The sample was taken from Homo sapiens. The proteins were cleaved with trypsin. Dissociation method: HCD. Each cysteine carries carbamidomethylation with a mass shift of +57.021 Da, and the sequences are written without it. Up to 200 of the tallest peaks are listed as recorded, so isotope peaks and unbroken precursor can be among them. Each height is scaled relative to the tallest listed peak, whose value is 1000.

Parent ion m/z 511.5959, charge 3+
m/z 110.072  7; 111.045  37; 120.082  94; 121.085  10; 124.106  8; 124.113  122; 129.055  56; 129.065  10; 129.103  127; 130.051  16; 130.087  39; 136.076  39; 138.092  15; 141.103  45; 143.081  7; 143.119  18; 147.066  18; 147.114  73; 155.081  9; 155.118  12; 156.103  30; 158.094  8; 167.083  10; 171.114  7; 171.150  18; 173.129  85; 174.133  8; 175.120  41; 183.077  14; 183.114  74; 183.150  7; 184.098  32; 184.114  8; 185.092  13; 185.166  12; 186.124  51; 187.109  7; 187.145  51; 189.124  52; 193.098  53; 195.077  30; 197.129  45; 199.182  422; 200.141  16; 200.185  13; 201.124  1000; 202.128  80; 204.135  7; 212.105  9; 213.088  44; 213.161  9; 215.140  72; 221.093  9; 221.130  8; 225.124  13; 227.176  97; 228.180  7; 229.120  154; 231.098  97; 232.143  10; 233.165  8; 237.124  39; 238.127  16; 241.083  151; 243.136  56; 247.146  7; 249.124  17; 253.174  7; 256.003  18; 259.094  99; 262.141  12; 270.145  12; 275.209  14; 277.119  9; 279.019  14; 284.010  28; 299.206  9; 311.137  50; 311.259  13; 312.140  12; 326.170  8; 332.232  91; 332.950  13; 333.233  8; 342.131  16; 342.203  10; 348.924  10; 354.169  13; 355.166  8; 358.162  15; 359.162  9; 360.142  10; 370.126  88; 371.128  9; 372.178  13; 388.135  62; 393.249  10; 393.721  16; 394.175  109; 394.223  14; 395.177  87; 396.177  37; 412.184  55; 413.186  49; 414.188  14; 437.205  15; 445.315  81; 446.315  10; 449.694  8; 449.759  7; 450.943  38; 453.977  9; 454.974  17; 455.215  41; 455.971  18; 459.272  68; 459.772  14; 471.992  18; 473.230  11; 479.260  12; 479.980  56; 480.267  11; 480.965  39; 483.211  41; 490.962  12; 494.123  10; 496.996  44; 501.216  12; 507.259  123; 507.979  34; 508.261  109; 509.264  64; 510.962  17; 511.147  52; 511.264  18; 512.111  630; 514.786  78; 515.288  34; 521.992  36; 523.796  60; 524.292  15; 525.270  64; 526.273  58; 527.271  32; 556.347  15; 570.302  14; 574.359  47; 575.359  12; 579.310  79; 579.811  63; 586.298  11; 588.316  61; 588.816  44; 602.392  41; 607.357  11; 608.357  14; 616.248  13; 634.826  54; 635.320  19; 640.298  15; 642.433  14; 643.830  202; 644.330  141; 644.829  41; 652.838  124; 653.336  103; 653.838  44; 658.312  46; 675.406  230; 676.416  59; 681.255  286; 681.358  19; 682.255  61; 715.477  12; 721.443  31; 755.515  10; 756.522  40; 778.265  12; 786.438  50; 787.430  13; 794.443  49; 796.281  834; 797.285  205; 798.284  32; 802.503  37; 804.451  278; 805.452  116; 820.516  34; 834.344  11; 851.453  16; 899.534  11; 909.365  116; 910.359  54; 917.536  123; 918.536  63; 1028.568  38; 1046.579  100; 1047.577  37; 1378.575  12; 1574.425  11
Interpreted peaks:
a2+	201.124
y7+	804.451
y6+	675.406
y11-H2O++	643.830
b2+	229.120
y11-H2O++ iso1	644.330
y1-H2O+	129.103
y11++	652.838
y8+	917.536
y7+ iso1	805.452
y11++ iso1	653.336
y9+	1046.579
y3+	332.232
EEQ[+0.9840]-H2O internal	370.126
y4+	445.315
a2+ iso1	202.128
y10-H2O++	579.310
y9-H2O++	514.786
y1+	147.114
y8++	459.272
y10-H2O++ iso1	579.811
y8+ iso1	918.536
EEQ[+0.9840] internal	388.135
y10++	588.316
y9++	523.796
y6+ iso1	676.416
y7-H2O+	786.438
y5+	574.359
y10++ iso1	588.816
y11++ iso2	653.838
y11-H2O++ iso2	644.829
y1-NH3+	130.087
y9-H2O+	1028.568
y9+ iso1	1047.577
y9-H2O++ iso1	515.288
ETE-H2O internal	342.131
y7-H2O++	393.721
y5-H2O+	556.347
b3+	358.162
y7-H2O++ iso1	394.223
y8++ iso1	459.772
y2+	275.209
b5+	616.248
LEE internal	372.178
y7-NH3+	787.430
LEE-H2O internal	354.169
y5+ iso1	575.359
y8-H2O+	899.534
Q[+0.9840]IET internal	473.230
ETE internal	360.142
y4+ iso1	446.315
EEQ[+0.9840]-H2O internal iso1	371.128
y3+ iso1	333.233
Putative peptide: DLEEQ[+0.9840]IETELGKK 0.99
Modified residues: deamidation on Q5; Formula: C65H109N15O27; Theoretical neutral mass: 1531.7617 Da; Error: +2.7 ppm; Bond coverage: 11 of 12; Protein's organism: Homo sapiens; Measured neutral mass: 1531.766 Da